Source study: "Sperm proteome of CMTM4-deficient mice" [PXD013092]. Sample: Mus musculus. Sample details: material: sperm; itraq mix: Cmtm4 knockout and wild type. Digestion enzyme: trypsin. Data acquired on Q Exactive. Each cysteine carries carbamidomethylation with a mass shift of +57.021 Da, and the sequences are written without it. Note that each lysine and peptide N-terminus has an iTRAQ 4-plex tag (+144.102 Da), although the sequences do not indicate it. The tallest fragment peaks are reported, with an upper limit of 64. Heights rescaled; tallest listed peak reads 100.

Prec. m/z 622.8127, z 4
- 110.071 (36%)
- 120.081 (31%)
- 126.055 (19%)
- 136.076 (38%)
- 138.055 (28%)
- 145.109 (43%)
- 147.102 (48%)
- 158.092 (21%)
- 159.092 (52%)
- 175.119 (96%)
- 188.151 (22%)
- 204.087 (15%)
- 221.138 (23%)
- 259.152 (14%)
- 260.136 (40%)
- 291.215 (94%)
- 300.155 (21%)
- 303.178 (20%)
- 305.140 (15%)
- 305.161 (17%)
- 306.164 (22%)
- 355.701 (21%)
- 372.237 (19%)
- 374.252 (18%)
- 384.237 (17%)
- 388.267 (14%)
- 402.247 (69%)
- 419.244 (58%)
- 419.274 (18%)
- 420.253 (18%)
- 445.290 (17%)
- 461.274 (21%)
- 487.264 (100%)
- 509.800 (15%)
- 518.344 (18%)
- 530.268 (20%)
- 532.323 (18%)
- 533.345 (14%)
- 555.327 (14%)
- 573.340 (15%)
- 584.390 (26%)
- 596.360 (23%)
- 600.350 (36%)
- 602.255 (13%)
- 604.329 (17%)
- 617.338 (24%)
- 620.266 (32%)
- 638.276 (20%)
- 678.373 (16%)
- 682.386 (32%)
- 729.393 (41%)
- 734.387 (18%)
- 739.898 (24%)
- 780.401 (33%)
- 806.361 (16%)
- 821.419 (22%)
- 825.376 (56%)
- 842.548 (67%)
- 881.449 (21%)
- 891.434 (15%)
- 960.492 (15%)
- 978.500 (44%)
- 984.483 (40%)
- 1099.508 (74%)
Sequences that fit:
1. CMTTVSWDGDKLQCVQK - confident
Error: -2.8 ppm
Intensity explained: 24%
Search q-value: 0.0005
Protein match: Retinol-binding protein 1 (Rbp1, Q00915)
Protein positions: 83-99
Protein's organism: Mus musculus
Fragment matches:
291.22 → y1
419.27 → y2
518.34 → y3
678.37 → y4
596.36 → y7^2+
682.39 → y9^2+
739.90 → y10^2+
305.14 → b1
638.28 → b4
402.25 → y2-17
620.27 → b4-18
806.36 → b6-18
159.09 → Imm-W
145.11 → intact tag